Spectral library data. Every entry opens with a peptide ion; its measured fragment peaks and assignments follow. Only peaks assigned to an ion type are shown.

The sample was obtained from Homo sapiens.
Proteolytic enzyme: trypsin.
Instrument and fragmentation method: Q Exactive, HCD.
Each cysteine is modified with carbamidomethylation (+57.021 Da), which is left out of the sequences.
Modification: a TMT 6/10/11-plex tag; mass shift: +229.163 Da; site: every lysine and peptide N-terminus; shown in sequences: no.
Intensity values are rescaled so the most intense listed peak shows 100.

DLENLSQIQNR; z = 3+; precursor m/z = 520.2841
158.092 7 <y1-NH3> / 175.119 18 <y1> / 216.098 12 <internal SQ> / 230.170 22 <intact tag> / 272.135 11 <y2-NH3>
289.162 11 <y2> / 345.197 37 <b1> / 399.209 4 <y3-H2O> / 400.193 10 <y3-NH3> / 417.220 30 <y3>
430.287 12 <a2> / 458.281 52 <b2> / 513.279 3 <y4-NH3> / 530.305 38 <y4> / 559.328 12 <a3>
587.324 65 <b3> / 641.336 14 <y5-NH3> / 658.363 31 <y5> / 673.372 18 <a4> / 701.367 100 <b4>
728.369 5 <y6-NH3> / 745.395 43 <y6> / 786.455 6 <a5> / 814.453 8 <b5> / 883.470 7 <b6-H2O>
Assignment confidence: 99%

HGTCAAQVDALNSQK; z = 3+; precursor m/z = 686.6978
200.103 15 <internal AQ> / 215.103 7 <internal VD> / 230.170 79 <intact tag> / 263.152 11 <b3 2+> / 334.162 18 <b4-H2O 2+>
343.168 54 <b4 2+> / 367.230 24 <b1> / 376.276 80 <y1> / 378.687 96 <b5 2+> / 414.205 63 <b6 2+>
478.234 62 <b7 2+> / 487.307 17 <y2-NH3> / 504.336 26 <y2> / 525.298 28 <b3> / 527.769 13 <b8 2+>
585.282 47 <b9 2+> / 591.366 56 <y3> / 688.383 25 <y4-NH3> / 705.410 78 <y4> / 728.371 16 <a5>
756.366 53 <b5> / 799.408 13 <a6> / 818.492 28 <y5> / 827.403 100 <b6> / 889.532 16 <y6>
927.468 7 <a7> / 955.461 37 <b7> / 987.532 7 <y7-NH3> / 1004.557 26 <y7> / 1103.624 7 <y8>
1169.554 14 <b9>
Assignment confidence: 99%

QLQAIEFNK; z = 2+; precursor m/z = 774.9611
120.081 3 <immonium F> / 230.170 100 <intact tag> / 242.150 3 <internal LQ> / 313.188 4 <internal LQA> / 330.234 24 <a1>
358.229 66 <b1> / 376.276 32 <y1> / 443.318 10 <a2> / 471.313 26 <b2> / 473.294 2 <y2-NH3>
490.319 17 <y2> / 571.378 8 <a3> / 599.372 45 <b3> / 637.387 27 <y3> / 642.413 6 <a4>
653.383 2 <b4-NH3> / 670.409 39 <b4> / 755.500 6 <a5> / 765.956 3 <parent-H2O 2+> / 766.432 30 <y4>
783.493 20 <b5> / 879.515 15 <y5> / 884.543 3 <a6> / 912.536 20 <b6> / 950.551 17 <y6>
1059.600 7 <b7> / 1061.585 6 <y7-NH3> / 1078.611 14 <y7> / 1173.640 6 <b8> / 1191.690 17 <y8>
Assignment confidence: 99%